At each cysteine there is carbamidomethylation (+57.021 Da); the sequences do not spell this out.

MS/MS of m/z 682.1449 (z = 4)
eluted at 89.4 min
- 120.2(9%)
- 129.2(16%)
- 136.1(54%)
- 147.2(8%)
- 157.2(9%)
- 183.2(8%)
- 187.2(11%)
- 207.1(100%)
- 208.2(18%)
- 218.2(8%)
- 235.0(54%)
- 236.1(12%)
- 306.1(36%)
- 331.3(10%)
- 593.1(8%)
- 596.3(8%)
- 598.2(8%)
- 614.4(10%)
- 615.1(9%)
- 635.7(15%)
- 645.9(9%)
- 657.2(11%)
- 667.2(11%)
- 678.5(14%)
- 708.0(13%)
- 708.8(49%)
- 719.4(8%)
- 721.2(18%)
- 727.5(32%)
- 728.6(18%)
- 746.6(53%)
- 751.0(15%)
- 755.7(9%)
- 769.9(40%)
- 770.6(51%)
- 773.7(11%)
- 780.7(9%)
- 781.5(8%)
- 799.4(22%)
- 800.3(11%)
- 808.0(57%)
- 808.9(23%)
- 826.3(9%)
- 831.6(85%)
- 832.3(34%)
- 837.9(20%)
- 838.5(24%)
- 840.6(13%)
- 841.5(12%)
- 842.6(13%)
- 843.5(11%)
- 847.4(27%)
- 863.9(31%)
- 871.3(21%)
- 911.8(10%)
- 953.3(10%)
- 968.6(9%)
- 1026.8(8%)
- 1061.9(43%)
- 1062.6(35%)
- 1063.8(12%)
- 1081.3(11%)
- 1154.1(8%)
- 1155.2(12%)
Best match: AYALANPDALKSALVSATKLPEAVIAK
Estimated probability: 0.99
Molecular formula: C124H209N31O37
Bonds covered: 12 of 26
Protein match: Putative aliphatic sulfonates-binding protein (TK0001_6185, A0A2N9AZJ0)
Organism: Methylorubrum extorquens
Neutral mass: 2724.550 Da
Order not shown by the fragments: A1-Y2, A5-N6, P7-L10, K11-V15, S16-T18, P21-V24
Peak annotations: 136.1 [immonium Y] | 147.2 [y1] | 207.1 [a2] | 218.2 [y2] | 235.0 [b2] | 306.1 [b3] | 331.3 [y3] | 614.4 [y12 2+] | 667.2 [b20 3+] | 727.5 [y7] | 728.6 [y7 13C] | 769.9 [y23 3+] | 831.6 [y25 3+] | 840.6 [y8] | 863.9 [y17 2+] | 968.6 [y9] | 1061.9 [y21 2+] | 1154.1 [y23 2+]

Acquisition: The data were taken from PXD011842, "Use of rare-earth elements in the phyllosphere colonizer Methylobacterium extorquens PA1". Taxonomy: Methylorubrum extorquens PA1. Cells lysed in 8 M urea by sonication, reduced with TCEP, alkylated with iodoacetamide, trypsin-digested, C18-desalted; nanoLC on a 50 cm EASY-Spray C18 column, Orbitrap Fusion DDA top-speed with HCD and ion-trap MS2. Conditions of this sample: strain: PA1; material: bacterial cells. The enzyme used for digestion was trypsin. MS instrument: Orbitrap Fusion | fragmentation: HCD. Fragment m/z values are accurate only to about 0.5.